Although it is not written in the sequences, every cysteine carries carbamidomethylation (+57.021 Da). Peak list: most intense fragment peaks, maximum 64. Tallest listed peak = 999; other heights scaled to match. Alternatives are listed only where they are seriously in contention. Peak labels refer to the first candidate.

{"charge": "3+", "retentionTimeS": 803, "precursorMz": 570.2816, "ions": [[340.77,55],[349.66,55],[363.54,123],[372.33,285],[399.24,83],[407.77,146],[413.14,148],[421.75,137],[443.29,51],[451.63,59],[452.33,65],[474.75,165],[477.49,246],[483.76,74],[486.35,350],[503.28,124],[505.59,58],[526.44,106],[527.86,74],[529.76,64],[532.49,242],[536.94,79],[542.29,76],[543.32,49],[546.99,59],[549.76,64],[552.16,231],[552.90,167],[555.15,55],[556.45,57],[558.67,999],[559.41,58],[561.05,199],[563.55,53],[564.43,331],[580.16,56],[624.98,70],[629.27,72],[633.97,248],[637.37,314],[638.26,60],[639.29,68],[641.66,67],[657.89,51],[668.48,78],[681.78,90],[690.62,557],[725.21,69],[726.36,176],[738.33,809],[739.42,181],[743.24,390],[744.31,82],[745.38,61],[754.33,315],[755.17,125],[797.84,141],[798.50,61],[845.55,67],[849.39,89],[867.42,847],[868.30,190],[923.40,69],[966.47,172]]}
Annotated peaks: 637.37: y5, 738.33: y6 +T, 867.42: y7 +E, 966.47: y8 +V, 483.76: y8^2, 552.16: y9^2 +H, 633.97: y10^2 +Y, 690.62: y11^2 +I, 754.33: y12^2 +K, 503.28: y12^3, 797.84: y13^2 +S, 532.49: y13^3, 443.29: b4, 743.24: b6 +YH, 372.33: b6^2, 421.75: b7^2 +V, 486.35: b8^2 +E, 536.94: b9^2 +T, 629.27: b11^2 +GQ, 849.39: y7-H2O, 474.75: y8-H2O^2, 726.36: b6-NH3, 477.49: b8-H2O^2, 564.43: precursor-H2O^3, 638.26: y5 isotope, 739.42: y6 isotope, 744.31: b6 isotope, 868.30: y7 isotope
Peptide call: NSKIYHVETGQNYR - 90%
PTMs: none; Chemical formula: C74H113N23O24; Intensity explained: 65%; Bonds covered: 10 of 13; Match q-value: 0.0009; Species: Lactiplantibacillus plantarum; Stretches of unproven order: G10-Q11, N12-R14

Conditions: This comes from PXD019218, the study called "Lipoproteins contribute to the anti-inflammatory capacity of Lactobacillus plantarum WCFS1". The sample under study is from Lactiplantibacillus plantarum WCFS1. Culture supernatant proteins TCA-precipitated, SDS-PAGE, five gel slices per sample, in-gel trypsin digestion, C18 cleanup, nanoLC (EASY-nLC) on LTQ Orbitrap XL, label-free quantitation. Sample conditions: strain: WCFS1; material: culture supernatant proteins; medium: chemically defined medium; extract: TCA precipitation, SDS-PAGE gel slices; genotype: lgt deletion mutant; fraction: gel slice 5. The peptides come from proteins digested with trypsin. The technique used to fragment the peptides was CID. The fragment scans are low resolution (about ±0.5 m/z).